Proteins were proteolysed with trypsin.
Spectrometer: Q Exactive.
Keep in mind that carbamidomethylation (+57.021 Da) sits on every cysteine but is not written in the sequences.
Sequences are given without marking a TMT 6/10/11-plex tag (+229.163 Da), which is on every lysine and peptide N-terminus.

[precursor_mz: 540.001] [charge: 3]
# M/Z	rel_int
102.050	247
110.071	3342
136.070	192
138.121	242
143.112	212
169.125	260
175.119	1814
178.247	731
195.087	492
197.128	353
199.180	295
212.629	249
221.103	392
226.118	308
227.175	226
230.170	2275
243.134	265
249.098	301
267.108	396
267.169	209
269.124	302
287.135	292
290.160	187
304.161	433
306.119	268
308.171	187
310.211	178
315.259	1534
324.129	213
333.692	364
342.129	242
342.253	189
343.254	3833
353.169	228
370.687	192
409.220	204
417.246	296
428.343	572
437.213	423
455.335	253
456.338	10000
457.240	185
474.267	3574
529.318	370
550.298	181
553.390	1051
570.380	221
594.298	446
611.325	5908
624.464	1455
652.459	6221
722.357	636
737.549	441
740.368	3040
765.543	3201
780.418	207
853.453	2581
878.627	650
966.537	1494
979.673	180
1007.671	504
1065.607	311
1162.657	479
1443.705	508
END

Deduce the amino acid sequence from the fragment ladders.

The neutral mass is 1616.981 Da for the 3+ precursor at m/z 540.001.

y series read C-terminus first; origin at water plus a proton (19.018):
y1 175.119: +156.101 = R
y2 304.161: +129.042 = E
y3 417.246: +113.085 = L/I
y4 474.267: +57.021 = G
y5 611.325: +137.058 = H
y6 740.368: +129.043 = E
y7 853.453: +113.085 = L/I
y8 966.537: +113.084 = L/I
y9 1065.607: +99.070 = V
y10 1162.657: +97.050 = P
Delta mass, final y ion to intact peptide (MH+): 455.33 = maybe L/I + L/I, after taking off the terminal +229.16

b series, read from the N-terminus, starting from a proton (1.007):
b1 343.254: +342.247 = L/I with the terminal +229.16
b2 456.338: +113.084 = L/I
b3 553.390: +97.052 = P
b4 652.459: +99.069 = V
b5 765.543: +113.084 = L/I
b6 878.627: +113.084 = L/I
b7 1007.671: +129.044 = E

Calculated mass 1616.982 Da; matched peptide IIPVLLEHGLER. Caveat: nothing in these steps tells L from I.

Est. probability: 99%
Peak assignments: 110.071 -> imm. H, 175.119 -> y1, 195.087 -> internal HG, 197.128 -> internal PV, 199.180 -> internal LL-CO, 227.175 -> internal LL, 230.170 -> cleaved tag, 243.134 -> internal LE, 249.098 -> internal EH-H2O, 267.108 -> internal EH, 287.135 -> y2-NH3, 304.161 -> y2, 306.119 -> internal EHG-H2O, 308.171 -> internal HGL, 310.211 -> internal IPV, 315.259 -> a1, 324.129 -> internal EHG, 343.254 -> b1, 370.687 -> y6++, 417.246 -> y3, 428.343 -> a2, 437.213 -> internal LEHG, 456.338 -> b2, 457.240 -> y4-NH3, 474.267 -> y4, 553.390 -> b3, 594.298 -> y5-NH3, 611.325 -> y5, 624.464 -> a4, 652.459 -> b4, 722.357 -> y6-H2O, 737.549 -> a5, 740.368 -> y6, 765.543 -> b5, 853.453 -> y7, 878.627 -> b6, 966.537 -> y8, 979.673 -> a7, 1007.671 -> b7, 1065.607 -> y9, 1162.657 -> y10